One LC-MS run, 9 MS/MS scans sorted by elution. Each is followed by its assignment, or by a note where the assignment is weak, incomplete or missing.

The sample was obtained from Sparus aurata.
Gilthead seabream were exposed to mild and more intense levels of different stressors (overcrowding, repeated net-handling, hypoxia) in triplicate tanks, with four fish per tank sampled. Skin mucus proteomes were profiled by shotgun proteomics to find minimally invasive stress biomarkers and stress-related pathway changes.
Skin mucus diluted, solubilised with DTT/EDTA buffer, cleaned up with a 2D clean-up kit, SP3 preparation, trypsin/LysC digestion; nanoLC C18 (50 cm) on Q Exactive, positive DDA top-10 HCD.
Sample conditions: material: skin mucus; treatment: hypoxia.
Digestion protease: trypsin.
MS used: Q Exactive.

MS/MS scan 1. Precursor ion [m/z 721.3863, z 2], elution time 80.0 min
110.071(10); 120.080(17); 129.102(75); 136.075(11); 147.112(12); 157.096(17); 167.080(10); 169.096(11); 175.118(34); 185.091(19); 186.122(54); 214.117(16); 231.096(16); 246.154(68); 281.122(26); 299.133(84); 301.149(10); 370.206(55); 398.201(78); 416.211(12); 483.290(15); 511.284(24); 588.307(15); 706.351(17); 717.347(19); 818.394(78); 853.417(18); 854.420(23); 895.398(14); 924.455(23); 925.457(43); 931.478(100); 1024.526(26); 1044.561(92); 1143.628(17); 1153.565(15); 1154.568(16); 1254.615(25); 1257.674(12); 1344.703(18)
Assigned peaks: y(1) +R = 175.12, y(2) +A = 246.15, y(5) +NLD = 588.31, y(6) +E = 717.35, y(7) +T = 818.39, y(8) +L = 931.48, y(9) +L = 1044.56, y(10) +V = 1143.63, y(11) +N = 1257.67, y(12) +S = 1344.70, b(2) +PS = 185.09, b(3) +N = 299.13, b(4) +V = 398.20, b(5) +L = 511.28, b(2)-18 = 167.08, b(3)-18 = 281.12, a(2) = 157.10, a(4) = 370.21, a(5) = 483.29, internal NV-28 = 186.12, internal NV = 214.12, internal TE = 231.10, internal SNV = 301.15
Interpretation: PSNVLLTENLDAR
Confidence: 0.99
Modified residues: none | Theoretical neutral mass: 1440.7573 Da | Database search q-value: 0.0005 | Species: Sparus aurata

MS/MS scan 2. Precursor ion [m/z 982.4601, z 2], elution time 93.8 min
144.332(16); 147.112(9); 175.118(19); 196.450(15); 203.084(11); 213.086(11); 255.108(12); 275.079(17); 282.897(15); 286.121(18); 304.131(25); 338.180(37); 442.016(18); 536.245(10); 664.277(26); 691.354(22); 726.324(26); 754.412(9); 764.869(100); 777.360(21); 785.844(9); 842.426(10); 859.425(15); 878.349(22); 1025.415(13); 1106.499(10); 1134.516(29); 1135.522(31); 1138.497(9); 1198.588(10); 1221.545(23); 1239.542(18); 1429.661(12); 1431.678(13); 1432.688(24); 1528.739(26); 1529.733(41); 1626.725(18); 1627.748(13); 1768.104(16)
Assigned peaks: y(1) +R = 175.12, y(7) = 691.35, y(12) = 1134.52, y(13) +S = 1221.55, y(15) +PI = 1431.68, y(16) +P = 1528.74, y(16)^2 = 764.87, b(2) +AM = 203.08, b(3) +T = 304.13, b(3)-18 = 286.12, y(12) 13C = 1135.52, y(15) 13C = 1432.69, y(16) 13C = 1529.73
Interpretation: AMTMPPISPSSGDAGGVTMR selected as M+1
Confidence: 0.90
Modified residues: none | Theoretical neutral mass: 1961.9009 Da | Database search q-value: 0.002 | Species: Sparus aurata

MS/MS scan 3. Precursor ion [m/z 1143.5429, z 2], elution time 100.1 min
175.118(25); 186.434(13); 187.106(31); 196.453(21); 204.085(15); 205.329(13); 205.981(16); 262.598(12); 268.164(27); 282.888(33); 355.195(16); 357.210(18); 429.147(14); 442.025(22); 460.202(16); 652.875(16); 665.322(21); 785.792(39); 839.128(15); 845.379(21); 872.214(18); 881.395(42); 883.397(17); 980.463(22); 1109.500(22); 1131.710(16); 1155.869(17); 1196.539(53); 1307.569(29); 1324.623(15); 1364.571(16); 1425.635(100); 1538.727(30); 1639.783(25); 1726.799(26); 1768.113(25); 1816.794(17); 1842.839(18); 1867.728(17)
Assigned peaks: y(1) +R = 175.12, y(5) = 665.32, y(7) +TD = 881.40, y(8) +V = 980.46, y(9) +E = 1109.50, y(10) +S = 1196.54, y(12) +TQ = 1425.64, y(13) +L = 1538.73, y(14) +T = 1639.78, y(15) +S = 1726.80, b(2) +VS = 187.11, b(4) +VA = 357.21, y(11)-17 = 1307.57, b(3)-18 = 268.16
Interpretation: VSVASDSTLTQSEVTDDEVFR selected as M+1
Confidence: 0.99
Modified residues: none | Theoretical neutral mass: 2284.0707 Da | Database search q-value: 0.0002 | Species: Sparus aurata

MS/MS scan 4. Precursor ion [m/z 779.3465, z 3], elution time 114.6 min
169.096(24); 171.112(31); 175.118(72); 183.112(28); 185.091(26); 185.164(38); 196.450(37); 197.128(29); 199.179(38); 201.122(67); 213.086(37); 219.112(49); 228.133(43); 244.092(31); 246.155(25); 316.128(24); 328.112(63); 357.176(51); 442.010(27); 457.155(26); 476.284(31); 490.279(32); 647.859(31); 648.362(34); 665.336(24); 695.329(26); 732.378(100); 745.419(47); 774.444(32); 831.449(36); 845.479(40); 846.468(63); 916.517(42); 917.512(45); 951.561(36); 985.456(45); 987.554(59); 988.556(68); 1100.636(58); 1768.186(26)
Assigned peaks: y(1) +R = 175.12, y(2) +A = 246.16, y(4) +MI = 490.28, y(6) +NQ = 732.38, y(7) +V = 831.45
Interpretation: GTWEEDEVPDDETVNQMIAR selected as M+2
Confidence: 0.90
Modified residues: none | Theoretical neutral mass: 2333.0118 Da | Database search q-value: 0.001 | Species: Sparus aurata

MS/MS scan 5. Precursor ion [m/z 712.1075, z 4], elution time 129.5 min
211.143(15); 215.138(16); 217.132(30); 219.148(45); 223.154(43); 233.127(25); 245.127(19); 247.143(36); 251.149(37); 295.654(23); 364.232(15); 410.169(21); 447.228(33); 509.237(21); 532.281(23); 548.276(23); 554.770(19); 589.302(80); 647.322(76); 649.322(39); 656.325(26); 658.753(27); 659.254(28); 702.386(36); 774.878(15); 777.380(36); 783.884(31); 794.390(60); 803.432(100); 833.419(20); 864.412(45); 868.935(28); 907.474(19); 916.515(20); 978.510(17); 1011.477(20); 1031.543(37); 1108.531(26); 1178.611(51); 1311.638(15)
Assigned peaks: y(5) = 447.23, y(6) +T = 548.28, y(7) +T = 649.32, y(9) +GA = 777.38, y(10) +S = 864.41, y(11) +F = 1011.48, y(12) +P = 1108.53, y(12)^2 = 554.77, b(2) +HI = 251.15, b(3) +I = 364.23, b(11) = 1311.64, b(11)^2 = 656.33, b(14)^2 +PTG = 783.88, b(15)^2 +V = 833.42, b(16)^2 +A = 868.94, b(11)-18^2 = 647.32, b(14)-18^2 = 774.88, a(2) = 223.15, internal FP-28 = 217.13, internal FP = 245.13
Interpretation: HIIFTAETHNFPTGVAPFSGATTGTGGR selected as M+1
Confidence: 0.90
Modified residues: none | Theoretical neutral mass: 2843.3991 Da | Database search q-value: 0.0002 | Species: Sparus aurata

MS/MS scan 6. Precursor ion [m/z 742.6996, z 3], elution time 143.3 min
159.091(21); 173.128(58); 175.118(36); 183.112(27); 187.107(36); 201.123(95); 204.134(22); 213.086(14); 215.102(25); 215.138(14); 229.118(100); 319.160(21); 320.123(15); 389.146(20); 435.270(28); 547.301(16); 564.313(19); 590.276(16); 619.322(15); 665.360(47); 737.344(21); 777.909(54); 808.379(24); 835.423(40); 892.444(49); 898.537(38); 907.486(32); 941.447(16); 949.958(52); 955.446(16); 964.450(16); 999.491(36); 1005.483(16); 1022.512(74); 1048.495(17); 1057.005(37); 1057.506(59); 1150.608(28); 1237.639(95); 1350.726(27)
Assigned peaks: y(1) +R = 175.12, y(3) +LF = 435.27, y(4) +E = 564.31, y(5) +T = 665.36, y(7) +EL = 907.49, y(8) +D = 1022.51, y(9) +K = 1150.61, y(10) +S = 1237.64, y(10)^2 = 619.32, y(11) +I = 1350.73, y(13)^2 +GF = 777.91, y(14)^2 +N(deam) = 835.42, y(15)^2 +N = 892.44, y(16)^2 +D = 949.96, y(17)^2 +V = 999.49, y(18)^2 +D = 1057.01, b(2) +ID = 229.12, y(8)-17 = 1005.48, y(16)-17^2 = 941.45, y(18)-17^2 = 1048.50, a(2) = 201.12, internal DV-28 = 187.11, internal DV = 215.10, internal LT = 215.14, internal N(deam)GF = 320.12, y(18)^2 13C = 1057.51
Interpretation: IDVDNN(deam)GFISKDELTELFR
Confidence: 0.98
Modified residues: deamidation on N6 | Theoretical neutral mass: 2225.0852 Da | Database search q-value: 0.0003 | Species: Sparus aurata

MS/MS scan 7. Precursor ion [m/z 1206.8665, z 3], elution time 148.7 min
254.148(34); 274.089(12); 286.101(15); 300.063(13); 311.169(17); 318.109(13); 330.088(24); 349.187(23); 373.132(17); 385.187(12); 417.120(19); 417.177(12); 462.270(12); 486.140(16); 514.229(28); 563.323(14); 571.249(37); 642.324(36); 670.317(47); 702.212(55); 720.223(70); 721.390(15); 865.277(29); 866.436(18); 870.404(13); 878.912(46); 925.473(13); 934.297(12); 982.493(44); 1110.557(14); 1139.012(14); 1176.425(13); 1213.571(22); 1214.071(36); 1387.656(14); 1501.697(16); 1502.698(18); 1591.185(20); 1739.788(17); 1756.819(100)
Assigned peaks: y(3) +MAK = 349.19, y(4) +L = 462.27, y(5) +T = 563.32, y(7) +GT = 721.39, y(9) +GF = 925.47, y(10) +G = 982.49, y(11) +Q = 1110.56, y(13) +NY = 1387.66, y(14) +N = 1501.70, y(17) +PSA = 1756.82, y(17)^2 = 878.91, y(24)^2 = 1213.57, b(2) +C(pyrocam)W = 330.09, b(3) +S = 417.12, b(6) +SDT = 720.22, y(17)-17 = 1739.79, y(17)-17^2 = 870.40, b(4)-18 = 486.14, b(6)-18 = 702.21, b(7)-18 = 865.28, b(10)-17 = 1176.43, internal VPG = 254.15, internal NPV = 311.17, internal MEG = 318.11, internal PGVM = 385.19, internal GVME = 417.18, internal PGVME = 514.23, internal PGVMEG = 571.25, y(24)^2 13C = 1214.07, y(14) 13C = 1502.70
Interpretation: C(pyrocam)WSSDTYNPVPGVMEGVPSANNYQGGFGTTLMAK
Confidence: 0.40
Other possibilities: something unlisted - 0.60

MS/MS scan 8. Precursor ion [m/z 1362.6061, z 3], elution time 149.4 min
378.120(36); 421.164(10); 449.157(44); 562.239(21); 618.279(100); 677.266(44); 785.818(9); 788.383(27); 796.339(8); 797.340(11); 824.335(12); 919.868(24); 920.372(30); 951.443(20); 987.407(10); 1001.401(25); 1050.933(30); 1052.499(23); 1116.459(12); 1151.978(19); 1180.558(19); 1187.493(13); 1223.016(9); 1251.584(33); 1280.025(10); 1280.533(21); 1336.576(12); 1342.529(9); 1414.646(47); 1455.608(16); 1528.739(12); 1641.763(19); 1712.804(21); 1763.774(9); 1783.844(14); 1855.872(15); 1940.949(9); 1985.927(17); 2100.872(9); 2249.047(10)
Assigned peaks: y(6) = 618.28, y(8) +GL = 788.38, y(9) +Y = 951.44, y(10) +T = 1052.50, y(11) +Q = 1180.56, y(12) +A = 1251.58, y(13) +Y = 1414.65, y(15) +NL = 1641.76, y(16) +A = 1712.80, y(17) +A = 1783.84, y(19) +MA = 1985.93, b(3) +C(pyrocam)PH = 378.12, b(4) +A = 449.16, b(5) +L = 562.24, b(6) +D = 677.27, b(7) +F = 824.34, b(12) = 1342.53, b(13) +L = 1455.61, b(16)^2 +HMD = 919.87, b(17)^2 +Y = 1001.40, b(18) +V = 2100.87, b(18)^2 = 1050.93, b(19)^2 +M = 1116.46, b(20)^2 +A = 1151.98, b(21)^2 +A = 1187.49, b(22)^2 +A = 1223.02, b(23)^2 +N = 1280.03, b(24)^2 +L = 1336.58, a(4) = 421.16, a(7) = 796.34, b(16)^2 13C = 920.37, b(23)^2 13C = 1280.53
Interpretation: C(pyrocam)PHALDFSTSNELHMDYVMAAANLYAQTYGLPGSSDR
Confidence: 0.70
Other possibilities: something unlisted - 0.30

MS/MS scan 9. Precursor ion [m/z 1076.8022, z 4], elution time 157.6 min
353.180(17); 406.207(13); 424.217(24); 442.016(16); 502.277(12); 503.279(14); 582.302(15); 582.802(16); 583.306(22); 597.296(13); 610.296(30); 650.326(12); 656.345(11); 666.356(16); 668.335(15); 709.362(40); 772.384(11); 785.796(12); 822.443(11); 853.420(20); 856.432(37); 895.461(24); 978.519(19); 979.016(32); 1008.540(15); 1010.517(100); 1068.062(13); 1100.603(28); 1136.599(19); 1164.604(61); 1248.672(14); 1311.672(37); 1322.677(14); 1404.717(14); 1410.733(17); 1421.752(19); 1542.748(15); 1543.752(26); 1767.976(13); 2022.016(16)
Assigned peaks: y(7) = 853.42, y(10) +PTL = 1164.60, y(10)^2 = 582.80, y(11) +F = 1311.67, y(11)^2 = 656.35, y(12) +V = 1410.73, y(18)^2 = 1010.52, b(7) = 597.30, b(8) +A = 668.34, b(10) +QV = 895.46, b(11) +L = 1008.54, b(12) +Q = 1136.60, b(13) +W = 1322.68, b(14) +V = 1421.75, y(10)-64 = 1100.60, y(18)-64^2 = 978.52, b(8)-18 = 650.33, b(14)-17 = 1404.72, internal PPAS = 353.18, internal PPASA = 424.22, internal PPASAW = 610.30, y(10)^2 13C = 583.31, y(18)-64^2 13C = 979.02
Interpretation: GATPQAAAQVLQWVSFADSEIIPPASAWVFPTLGIM(ox)QFNK selected as M+1
Confidence: 0.90
Modified residues: oxidation on M36 | Theoretical neutral mass: 4302.1824 Da | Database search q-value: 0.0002 | Species: Sparus aurata